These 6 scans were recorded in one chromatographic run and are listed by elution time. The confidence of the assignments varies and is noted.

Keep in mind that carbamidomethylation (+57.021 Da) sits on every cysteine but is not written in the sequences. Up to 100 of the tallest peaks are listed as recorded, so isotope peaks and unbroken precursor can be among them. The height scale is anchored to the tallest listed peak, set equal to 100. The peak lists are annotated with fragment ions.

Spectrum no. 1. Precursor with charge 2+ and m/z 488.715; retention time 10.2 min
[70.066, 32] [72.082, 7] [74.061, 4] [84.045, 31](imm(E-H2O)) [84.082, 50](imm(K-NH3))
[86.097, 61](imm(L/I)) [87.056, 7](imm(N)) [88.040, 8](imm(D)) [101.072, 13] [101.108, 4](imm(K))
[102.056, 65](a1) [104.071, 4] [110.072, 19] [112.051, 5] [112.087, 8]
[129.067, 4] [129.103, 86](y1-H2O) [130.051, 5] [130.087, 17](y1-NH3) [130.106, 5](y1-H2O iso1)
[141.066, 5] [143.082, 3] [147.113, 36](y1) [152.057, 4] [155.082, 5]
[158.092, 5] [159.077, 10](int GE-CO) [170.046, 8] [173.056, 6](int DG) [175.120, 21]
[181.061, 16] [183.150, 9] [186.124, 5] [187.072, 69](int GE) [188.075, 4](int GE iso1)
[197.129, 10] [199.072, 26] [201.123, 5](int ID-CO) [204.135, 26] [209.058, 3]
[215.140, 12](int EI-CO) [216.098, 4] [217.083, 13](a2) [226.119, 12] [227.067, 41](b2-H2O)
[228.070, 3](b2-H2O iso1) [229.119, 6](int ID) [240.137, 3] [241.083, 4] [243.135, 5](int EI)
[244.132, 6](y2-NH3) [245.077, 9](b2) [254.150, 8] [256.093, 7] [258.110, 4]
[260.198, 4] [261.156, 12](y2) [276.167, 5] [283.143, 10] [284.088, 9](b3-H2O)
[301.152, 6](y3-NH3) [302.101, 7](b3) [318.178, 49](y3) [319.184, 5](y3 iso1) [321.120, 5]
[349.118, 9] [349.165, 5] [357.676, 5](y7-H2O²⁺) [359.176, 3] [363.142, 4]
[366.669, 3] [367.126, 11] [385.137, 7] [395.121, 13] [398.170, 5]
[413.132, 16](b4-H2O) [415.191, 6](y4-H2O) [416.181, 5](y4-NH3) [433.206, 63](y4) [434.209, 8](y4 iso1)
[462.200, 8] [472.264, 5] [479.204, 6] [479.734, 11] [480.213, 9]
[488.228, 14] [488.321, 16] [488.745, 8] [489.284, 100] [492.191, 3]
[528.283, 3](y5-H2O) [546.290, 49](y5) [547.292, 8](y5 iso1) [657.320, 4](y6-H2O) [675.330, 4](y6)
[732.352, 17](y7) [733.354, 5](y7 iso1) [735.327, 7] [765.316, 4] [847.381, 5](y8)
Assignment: EDGEIDGNK
ID confidence: 0.99
Not ruled out: none found
Modifications: none
Cleavages seen: 8 of 8
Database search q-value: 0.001

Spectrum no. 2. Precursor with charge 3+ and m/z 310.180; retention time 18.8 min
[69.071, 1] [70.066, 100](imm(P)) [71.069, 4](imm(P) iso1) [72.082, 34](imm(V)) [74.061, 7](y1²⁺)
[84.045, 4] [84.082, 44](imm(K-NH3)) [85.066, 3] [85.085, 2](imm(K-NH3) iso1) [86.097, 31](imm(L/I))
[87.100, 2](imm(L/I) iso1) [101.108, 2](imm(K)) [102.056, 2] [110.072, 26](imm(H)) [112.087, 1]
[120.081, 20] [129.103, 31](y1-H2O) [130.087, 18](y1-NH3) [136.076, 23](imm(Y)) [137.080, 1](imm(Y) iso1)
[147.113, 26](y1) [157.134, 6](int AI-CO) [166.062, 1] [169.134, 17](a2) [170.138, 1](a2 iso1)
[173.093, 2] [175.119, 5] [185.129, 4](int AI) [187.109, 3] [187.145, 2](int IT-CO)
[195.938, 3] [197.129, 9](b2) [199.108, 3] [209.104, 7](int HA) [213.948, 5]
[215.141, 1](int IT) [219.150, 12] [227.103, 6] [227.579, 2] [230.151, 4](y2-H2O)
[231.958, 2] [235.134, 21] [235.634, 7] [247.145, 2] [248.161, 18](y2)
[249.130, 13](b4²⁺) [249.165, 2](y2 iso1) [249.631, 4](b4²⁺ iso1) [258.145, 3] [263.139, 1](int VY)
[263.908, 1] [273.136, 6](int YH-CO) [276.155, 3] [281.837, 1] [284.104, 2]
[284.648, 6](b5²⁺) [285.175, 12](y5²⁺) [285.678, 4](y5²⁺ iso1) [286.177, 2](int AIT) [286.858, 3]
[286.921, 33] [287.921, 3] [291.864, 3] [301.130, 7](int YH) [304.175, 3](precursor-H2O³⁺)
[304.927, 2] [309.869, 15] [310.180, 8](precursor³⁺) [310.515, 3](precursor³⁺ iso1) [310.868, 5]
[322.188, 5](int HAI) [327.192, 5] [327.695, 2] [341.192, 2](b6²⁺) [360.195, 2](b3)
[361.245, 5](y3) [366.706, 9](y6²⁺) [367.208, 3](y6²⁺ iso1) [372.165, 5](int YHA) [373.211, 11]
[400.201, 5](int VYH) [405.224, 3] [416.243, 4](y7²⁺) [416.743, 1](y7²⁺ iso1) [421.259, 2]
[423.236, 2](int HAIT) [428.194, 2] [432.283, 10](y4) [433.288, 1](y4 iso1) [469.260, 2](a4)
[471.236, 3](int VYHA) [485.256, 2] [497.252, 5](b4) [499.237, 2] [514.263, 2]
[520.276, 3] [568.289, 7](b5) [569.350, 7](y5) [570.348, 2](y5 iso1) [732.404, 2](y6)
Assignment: PVYHAITK
ID confidence: 0.99
Not ruled out: none found
Modifications: none
Cleavages seen: 7 of 7
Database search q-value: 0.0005

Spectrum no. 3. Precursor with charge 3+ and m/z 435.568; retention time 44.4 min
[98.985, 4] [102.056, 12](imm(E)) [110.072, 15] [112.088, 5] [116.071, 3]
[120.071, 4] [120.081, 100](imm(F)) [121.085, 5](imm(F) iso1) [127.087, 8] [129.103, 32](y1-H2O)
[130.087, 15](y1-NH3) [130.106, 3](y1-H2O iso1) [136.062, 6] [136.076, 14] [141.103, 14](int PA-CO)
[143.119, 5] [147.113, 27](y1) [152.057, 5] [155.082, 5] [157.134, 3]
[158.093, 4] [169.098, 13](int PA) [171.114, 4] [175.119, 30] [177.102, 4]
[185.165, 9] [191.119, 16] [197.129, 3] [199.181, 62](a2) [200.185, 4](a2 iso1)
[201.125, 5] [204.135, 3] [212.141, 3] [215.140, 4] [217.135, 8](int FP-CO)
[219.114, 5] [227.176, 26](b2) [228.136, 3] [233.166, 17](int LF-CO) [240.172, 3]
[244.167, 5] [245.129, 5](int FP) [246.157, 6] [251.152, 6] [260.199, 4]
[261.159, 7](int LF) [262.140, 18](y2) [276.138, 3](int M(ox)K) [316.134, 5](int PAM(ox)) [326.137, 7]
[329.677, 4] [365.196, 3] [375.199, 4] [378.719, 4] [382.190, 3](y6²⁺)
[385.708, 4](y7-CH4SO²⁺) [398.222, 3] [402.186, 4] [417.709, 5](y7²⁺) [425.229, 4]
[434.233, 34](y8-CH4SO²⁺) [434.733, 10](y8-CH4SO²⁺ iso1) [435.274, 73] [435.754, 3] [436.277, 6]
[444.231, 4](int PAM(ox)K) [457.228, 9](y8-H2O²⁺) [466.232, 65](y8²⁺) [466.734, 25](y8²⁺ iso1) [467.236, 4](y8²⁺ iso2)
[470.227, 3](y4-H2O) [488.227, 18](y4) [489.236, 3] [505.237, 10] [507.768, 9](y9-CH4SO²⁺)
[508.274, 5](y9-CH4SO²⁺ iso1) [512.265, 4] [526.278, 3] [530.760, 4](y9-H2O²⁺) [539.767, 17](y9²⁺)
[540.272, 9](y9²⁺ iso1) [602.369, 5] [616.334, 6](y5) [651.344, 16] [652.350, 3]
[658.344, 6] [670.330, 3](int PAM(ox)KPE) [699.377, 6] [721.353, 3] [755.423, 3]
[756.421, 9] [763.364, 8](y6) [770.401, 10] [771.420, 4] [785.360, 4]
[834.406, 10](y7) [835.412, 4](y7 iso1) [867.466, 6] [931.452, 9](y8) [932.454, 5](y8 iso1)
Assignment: LLFPAM(ox)KPEDK
ID confidence: 0.99
Not ruled out: none found
Modifications: oxidation on M6
Cleavages seen: 8 of 10
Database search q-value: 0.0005

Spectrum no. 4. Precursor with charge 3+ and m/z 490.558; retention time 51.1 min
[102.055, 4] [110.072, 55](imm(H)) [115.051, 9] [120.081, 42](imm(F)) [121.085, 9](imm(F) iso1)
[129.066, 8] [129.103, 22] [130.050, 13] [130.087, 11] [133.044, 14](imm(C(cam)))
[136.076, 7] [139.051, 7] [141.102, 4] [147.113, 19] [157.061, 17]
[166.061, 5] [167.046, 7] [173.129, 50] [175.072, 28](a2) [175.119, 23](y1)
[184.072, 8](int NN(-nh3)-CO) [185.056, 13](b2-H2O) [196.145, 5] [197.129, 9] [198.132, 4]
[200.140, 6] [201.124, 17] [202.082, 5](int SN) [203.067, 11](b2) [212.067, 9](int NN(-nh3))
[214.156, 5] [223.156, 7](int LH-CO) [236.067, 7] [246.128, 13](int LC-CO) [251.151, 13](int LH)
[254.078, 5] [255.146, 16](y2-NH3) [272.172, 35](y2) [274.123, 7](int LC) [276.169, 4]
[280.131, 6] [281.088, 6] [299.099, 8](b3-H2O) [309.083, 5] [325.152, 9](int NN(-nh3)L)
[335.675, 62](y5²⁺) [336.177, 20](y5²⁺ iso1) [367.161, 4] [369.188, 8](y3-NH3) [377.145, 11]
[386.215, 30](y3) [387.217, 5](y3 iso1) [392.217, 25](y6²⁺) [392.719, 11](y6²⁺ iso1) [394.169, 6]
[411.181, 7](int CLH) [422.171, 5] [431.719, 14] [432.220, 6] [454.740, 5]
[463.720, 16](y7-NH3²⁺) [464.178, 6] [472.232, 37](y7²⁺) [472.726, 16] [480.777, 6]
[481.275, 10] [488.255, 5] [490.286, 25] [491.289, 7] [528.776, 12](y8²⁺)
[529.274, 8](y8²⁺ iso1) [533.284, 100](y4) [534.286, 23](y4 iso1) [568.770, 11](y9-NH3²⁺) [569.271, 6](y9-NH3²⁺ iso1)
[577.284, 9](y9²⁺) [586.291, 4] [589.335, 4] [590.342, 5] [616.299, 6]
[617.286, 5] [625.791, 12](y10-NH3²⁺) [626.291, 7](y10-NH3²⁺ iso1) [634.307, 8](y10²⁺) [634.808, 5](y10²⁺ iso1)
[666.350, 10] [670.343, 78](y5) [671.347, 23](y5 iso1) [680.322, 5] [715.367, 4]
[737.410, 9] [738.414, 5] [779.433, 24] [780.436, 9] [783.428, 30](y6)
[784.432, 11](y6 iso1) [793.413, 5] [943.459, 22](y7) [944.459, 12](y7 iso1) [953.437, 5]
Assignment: DSNN(-nh3)LCLHFNPR
ID confidence: 0.75
Not ruled out: none found

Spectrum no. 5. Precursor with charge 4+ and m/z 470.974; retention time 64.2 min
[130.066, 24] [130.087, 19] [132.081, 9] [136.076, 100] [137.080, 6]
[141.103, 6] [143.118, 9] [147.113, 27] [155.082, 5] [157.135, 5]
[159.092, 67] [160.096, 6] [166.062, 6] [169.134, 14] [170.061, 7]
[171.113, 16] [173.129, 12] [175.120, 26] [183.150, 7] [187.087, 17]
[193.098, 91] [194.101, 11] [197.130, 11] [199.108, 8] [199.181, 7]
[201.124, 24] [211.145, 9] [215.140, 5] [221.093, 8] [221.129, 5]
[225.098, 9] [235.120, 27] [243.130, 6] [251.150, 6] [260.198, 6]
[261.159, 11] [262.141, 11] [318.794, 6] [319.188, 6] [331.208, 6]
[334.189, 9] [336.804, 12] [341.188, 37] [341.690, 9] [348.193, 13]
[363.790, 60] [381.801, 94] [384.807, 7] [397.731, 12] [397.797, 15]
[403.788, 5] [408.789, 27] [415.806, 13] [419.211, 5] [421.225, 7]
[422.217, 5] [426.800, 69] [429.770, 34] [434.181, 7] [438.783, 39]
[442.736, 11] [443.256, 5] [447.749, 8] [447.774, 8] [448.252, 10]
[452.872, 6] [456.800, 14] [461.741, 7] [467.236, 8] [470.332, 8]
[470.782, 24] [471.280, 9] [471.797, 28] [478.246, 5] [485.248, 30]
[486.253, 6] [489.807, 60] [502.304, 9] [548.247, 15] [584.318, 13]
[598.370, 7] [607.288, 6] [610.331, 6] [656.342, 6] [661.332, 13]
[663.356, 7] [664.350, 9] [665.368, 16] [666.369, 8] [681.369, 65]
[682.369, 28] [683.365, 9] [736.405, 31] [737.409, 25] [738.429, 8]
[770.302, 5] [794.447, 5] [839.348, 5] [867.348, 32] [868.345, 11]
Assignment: unidentified

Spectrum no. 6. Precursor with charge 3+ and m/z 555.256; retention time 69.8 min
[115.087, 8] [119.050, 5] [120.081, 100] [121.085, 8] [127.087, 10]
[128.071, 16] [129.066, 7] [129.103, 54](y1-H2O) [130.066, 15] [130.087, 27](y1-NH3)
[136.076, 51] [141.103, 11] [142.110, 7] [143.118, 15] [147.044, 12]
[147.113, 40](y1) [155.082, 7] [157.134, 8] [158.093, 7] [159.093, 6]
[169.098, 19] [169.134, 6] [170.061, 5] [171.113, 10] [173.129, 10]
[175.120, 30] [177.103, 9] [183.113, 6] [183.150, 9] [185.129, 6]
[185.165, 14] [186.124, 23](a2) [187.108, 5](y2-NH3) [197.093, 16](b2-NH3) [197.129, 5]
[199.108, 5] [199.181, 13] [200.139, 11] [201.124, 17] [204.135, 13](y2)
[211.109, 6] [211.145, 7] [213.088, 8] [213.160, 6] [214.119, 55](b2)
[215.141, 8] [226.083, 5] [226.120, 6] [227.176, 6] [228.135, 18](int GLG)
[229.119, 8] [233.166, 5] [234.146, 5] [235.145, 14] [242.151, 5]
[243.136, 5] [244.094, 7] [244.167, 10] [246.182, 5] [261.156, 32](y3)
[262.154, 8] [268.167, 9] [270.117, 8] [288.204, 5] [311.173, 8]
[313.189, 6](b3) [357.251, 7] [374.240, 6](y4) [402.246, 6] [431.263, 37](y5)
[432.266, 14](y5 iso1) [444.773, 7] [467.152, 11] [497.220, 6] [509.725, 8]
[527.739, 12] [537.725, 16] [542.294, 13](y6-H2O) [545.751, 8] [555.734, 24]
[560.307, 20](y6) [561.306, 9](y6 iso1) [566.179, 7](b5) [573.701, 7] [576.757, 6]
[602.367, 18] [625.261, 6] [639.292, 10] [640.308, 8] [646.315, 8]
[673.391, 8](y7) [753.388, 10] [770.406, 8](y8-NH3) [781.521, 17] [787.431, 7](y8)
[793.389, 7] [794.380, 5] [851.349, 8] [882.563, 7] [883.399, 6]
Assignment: VNVEAPDVNLEGLGGK and an iron(III) ion in place of three protons (+52.911 Da), position not fixed by the fragments
ID confidence: 0.90
Not ruled out: none found

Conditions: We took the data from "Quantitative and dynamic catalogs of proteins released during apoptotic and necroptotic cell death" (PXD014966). This one is from Homo sapiens. Recorded for this sample: treatment: vehicle (DMSO); time: 7 h; method: label-free. Protease: trypsin. Tandem mass spectra were obtained by HCD.